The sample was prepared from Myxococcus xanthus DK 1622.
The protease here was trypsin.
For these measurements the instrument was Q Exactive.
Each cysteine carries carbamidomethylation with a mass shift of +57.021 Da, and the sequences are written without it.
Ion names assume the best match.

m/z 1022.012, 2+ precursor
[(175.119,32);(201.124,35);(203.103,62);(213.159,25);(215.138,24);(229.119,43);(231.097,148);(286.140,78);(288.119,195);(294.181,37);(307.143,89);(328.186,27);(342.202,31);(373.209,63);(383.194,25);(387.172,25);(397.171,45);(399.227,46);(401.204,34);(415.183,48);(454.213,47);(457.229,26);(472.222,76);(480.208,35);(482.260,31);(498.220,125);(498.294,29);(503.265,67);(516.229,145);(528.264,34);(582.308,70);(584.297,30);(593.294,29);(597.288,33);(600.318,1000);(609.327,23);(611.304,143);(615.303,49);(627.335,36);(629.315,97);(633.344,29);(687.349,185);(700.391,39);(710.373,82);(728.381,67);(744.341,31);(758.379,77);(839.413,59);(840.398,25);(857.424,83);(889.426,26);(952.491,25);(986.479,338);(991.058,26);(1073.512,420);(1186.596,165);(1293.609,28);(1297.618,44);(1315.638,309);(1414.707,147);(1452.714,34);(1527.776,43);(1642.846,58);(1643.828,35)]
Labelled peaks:
m/z 307.143: y2
m/z 503.265: y4
m/z 600.318: y5
m/z 687.349: y6
m/z 758.379: y7
m/z 889.426: y8
m/z 986.479: y9
m/z 1073.512: y10
m/z 1186.596: y11
m/z 1315.638: y12
m/z 1414.707: y13
m/z 231.097: b2
m/z 288.119: b3
m/z 401.204: b4
m/z 516.229: b5
m/z 629.315: b6
m/z 728.381: b7
m/z 857.424: b8
m/z 1297.618: y12-H2O
m/z 383.194: b4-H2O
m/z 498.220: b5-H2O
m/z 611.304: b6-H2O
m/z 710.373: b7-H2O
m/z 839.413: b8-H2O
m/z 952.491: b9-H2O
m/z 203.103: a2
m/z 373.209: a4
m/z 700.391: a7
m/z 201.124: internal-IS
m/z 213.159: internal-LV
m/z 229.119: internal-LD
m/z 286.140: internal-GLD
m/z 294.181: internal-PPV
m/z 328.186: internal-DLV
m/z 342.202: internal-LDL
m/z 387.172: internal-SPMA
m/z 399.227: internal-GLDL
m/z 415.183: internal-EGLD
m/z 454.213: internal-PPVC
m/z 457.229: internal-DLVE
Peptide: TEGLDLVEISPMASPPVCK
Probability correct: 99%
Not ruled out: none in contention
Formula: C88H147N21O30S2 | Bond coverage: 15 of 18 | Measured neutral mass: 2042.009 Da